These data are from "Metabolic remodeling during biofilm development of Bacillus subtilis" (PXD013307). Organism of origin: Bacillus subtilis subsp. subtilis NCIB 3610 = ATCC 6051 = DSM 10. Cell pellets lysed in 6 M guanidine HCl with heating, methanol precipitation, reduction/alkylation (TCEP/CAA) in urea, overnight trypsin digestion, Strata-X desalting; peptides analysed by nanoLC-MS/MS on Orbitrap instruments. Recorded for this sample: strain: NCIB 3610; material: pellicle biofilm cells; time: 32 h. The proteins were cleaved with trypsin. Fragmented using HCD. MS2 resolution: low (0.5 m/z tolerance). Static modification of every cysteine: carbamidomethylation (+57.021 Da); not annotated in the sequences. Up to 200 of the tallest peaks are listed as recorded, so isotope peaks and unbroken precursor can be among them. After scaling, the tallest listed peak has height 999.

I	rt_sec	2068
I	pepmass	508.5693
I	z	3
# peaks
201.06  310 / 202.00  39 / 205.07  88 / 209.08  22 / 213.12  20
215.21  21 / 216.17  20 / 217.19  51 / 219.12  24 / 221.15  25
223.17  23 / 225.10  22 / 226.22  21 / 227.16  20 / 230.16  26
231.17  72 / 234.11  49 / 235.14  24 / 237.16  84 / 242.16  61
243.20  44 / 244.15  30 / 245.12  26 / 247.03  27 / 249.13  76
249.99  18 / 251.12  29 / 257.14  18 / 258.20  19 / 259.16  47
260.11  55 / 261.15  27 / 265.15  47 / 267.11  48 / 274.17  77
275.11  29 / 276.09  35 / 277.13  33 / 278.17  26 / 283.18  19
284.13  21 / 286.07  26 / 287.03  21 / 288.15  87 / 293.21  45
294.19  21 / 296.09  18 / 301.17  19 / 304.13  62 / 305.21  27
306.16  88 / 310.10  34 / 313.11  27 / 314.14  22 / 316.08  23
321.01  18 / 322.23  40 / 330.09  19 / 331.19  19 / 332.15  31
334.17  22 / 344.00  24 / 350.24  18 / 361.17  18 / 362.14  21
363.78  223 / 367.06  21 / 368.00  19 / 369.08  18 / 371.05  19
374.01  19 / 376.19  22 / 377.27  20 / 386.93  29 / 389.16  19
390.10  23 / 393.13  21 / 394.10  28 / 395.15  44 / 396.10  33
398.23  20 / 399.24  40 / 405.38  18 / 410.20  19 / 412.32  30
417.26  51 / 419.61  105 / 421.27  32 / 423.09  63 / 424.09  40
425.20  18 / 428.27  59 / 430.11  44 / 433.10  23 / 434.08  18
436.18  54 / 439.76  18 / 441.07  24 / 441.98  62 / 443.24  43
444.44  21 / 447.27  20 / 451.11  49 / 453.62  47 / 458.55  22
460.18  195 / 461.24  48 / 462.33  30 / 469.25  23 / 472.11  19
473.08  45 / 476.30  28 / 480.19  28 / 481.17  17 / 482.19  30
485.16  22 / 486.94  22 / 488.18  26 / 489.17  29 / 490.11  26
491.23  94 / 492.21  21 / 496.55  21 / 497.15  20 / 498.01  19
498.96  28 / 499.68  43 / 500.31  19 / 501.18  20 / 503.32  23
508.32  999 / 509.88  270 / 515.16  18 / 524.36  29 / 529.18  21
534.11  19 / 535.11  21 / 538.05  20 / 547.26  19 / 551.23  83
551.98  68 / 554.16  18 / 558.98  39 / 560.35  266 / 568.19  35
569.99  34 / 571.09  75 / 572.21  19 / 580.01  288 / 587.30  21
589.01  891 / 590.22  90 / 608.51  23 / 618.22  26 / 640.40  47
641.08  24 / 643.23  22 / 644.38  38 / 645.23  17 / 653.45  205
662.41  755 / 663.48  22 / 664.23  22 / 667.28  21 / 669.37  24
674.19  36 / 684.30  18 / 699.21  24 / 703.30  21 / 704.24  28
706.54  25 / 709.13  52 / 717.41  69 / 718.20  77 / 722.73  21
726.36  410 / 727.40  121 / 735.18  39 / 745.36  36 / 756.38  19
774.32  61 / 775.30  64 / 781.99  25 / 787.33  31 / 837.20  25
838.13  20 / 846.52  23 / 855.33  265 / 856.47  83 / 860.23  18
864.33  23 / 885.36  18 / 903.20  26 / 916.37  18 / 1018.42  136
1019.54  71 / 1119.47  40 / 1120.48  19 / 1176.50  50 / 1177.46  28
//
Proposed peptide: AEFGTYEHEWVR
Probability: 99%
Also possible: none in contention
Modifications: none; Monoisotopic mass: 1522.6841 Da; Error: +1.3 ppm; Bond coverage: 8 of 11; Precursor neutral mass: 1522.686 Da; Stretches of unproven order: A1-E2, H8-E9, V11-R12
Peaks accounted for: 589.01 = y9(2+), 662.41 = y10(2+), 726.36 = y5, 201.06 = b2, 560.35 = y8(2+), 855.33 = y6, 363.78 = y5(2+), 653.45 = y10-18(2+), 460.18 = y3, 1018.42 = y7, 727.40 = y5 13C, 419.61 = y6-17(2+) or y6-18(2+), 856.47 = y6 13C, 551.23 = y8-18(2+), 274.17 = y2, 1019.54 = y7 13C, 1176.50 = y9, 461.24 = y3 13C, 1119.47 = y8, 1177.46 = y9 13C, 1120.48 = y8 13C